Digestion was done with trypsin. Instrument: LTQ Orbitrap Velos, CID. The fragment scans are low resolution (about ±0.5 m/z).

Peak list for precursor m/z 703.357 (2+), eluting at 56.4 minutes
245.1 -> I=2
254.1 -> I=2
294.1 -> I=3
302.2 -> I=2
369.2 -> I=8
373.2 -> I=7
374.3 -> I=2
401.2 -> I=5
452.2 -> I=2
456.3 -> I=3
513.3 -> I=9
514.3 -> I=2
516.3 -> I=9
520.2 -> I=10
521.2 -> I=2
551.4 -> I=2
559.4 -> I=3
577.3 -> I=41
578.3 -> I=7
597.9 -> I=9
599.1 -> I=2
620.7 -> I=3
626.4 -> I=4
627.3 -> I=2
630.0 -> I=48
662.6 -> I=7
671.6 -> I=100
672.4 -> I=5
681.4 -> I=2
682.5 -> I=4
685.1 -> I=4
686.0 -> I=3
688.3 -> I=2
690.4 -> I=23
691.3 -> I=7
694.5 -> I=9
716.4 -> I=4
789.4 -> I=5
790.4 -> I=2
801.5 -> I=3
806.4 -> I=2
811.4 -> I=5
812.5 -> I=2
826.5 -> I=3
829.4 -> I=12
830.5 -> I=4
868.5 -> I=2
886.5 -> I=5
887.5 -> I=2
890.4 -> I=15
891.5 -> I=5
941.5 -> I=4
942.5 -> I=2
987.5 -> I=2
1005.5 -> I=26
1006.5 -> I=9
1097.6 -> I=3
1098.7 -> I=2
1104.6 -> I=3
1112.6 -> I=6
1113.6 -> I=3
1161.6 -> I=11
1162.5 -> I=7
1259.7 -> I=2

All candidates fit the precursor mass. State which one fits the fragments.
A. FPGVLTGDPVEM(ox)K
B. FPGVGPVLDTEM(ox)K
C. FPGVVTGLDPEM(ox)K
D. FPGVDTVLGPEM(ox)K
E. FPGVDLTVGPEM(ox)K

Choice D, FPGVDTVLGPEM(ox)K. Matched b and y ions: 12 for A, 10 for B, 13 for C, 19 for D and 16 for E.

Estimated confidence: secure, 99%
Peak identities:
y12++ 630.0
y5 577.3
y9 1005.5
y6 690.4
y8 890.4
b8 829.4
y11 1161.6
y4 520.2
y9 13C 1006.5
b5 516.3
p-H2O++ 694.5
y6 13C 691.3
y5 13C 578.3
y11 13C 1162.5
a4 373.2
b11 1112.6
y8 13C 891.5
b9 886.5
y7 789.4
b4 401.2
b8-H2O 811.4
b8 13C 830.5
b7 716.4
a8 801.5
y2 294.1
y10 1104.6
b11 13C 1113.6
a7 688.3
b9-H2O 868.5
y7 13C 790.4
b8-H2O 13C 812.5
b3 302.2
b12 1259.7
b2 245.1
b9 13C 887.5
y9-H2O 987.5
y4 13C 521.2